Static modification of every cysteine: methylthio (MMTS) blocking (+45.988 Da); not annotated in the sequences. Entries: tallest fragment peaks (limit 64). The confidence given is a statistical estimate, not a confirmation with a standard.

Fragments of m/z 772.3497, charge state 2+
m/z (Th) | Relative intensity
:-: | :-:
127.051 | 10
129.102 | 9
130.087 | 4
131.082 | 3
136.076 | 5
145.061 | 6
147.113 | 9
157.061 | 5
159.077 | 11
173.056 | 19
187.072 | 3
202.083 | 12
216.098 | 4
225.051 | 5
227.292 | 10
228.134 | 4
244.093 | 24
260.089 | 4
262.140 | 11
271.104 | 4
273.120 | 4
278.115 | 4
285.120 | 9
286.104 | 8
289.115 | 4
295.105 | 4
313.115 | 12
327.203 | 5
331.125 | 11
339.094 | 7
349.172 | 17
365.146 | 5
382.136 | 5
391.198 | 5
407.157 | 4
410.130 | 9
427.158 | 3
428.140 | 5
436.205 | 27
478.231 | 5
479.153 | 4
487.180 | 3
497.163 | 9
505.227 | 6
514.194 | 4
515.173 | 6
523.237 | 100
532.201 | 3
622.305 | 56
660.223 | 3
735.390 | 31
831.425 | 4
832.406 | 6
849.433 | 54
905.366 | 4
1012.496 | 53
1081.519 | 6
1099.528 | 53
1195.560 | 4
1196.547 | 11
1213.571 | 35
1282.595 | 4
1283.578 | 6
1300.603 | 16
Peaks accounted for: 147.113 = y_1 +K; 262.140 = y_2 +D; 349.172 = y_3 +S; 436.205 = y_4 +S; 523.237 = y_5 +S; 622.305 = y_6 +V; 735.390 = y_7 +L; 849.433 = y_8 +N; 1012.496 = y_9 +Y; 1099.528 = y_10 +S; 1213.571 = y_11 +N; 1300.603 = y_12 +S; 173.056 = b_2 +GD; 244.093 = b_3 +A; 331.125 = b_4 +S; 532.201 = b_6 +NS; 129.102 = y_1-H2O; 130.087 = y_1-NH3; 505.227 = y_5-H2O; 831.425 = y_8-H2O; 832.406 = y_8-NH3; 1081.519 = y_10-H2O; 1195.560 = y_11-H2O; 1196.547 = y_11-NH3; 1282.595 = y_12-H2O; 1283.578 = y_12-NH3; 313.115 = b_4-H2O; 427.158 = b_5-H2O; 428.140 = b_5-NH3; 514.194 = b_6-H2O; 515.173 = b_6-NH3; 905.366 = b_9-NH3; 145.061 = a_2; 216.098 = a_3; 131.082 = AS-CO internal; 159.077 = AS internal; 187.072 = DA internal; 202.083 = SN internal; 228.134 = NL internal; 271.104 = SNS-H2O internal; 273.120 = ASN internal; 278.115 = YN internal; 289.115 = SNS internal; 327.203 = NLV internal; 365.146 = NSY internal; 391.198 = YNL internal; 478.231 = SYNL internal; 136.076 = imm(Y)
Peptide call: GDASNSYNLVSSSDK
Match confidence: 99%
PTMs: none
Bond coverage: 13 of 14
Measured neutral mass: 1542.685 Da
Order not shown by the fragments: G1-D2

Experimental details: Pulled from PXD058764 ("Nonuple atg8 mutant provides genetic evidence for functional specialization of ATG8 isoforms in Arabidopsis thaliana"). The sample under study is from Arabidopsis thaliana. The peptides result from digestion with trypsin. Precursors were fragmented using HCD; instrument: Orbitrap Exploris 480.